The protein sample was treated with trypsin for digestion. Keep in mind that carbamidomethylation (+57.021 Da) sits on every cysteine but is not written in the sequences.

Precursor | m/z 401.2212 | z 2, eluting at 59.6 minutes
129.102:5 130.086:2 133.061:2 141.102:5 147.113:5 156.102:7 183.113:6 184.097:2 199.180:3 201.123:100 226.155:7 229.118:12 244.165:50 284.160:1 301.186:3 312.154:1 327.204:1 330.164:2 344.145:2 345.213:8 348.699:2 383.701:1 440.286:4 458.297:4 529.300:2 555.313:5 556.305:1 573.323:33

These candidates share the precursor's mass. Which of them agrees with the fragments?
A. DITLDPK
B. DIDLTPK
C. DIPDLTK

DIDLTPK, listed as B. Matched b and y ions per candidate: 5 for A, 7 for B and 3 for C.

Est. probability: 0.99
Fragment annotation: 201.123 = a2 | 244.165 = y2 | 573.323 = y5 | 229.118 = b2 | 345.213 = y3 | 226.155 = y2-H2O | 555.313 = y5-H2O | 129.102 = y1-H2O | 147.113 = y1 | 440.286 = y4-H2O | 458.297 = y4 | 344.145 = b3 | 130.086 = y1-NH3 | 330.164 = int DLT | 327.204 = y3-H2O | 312.154 = int DLT-H2O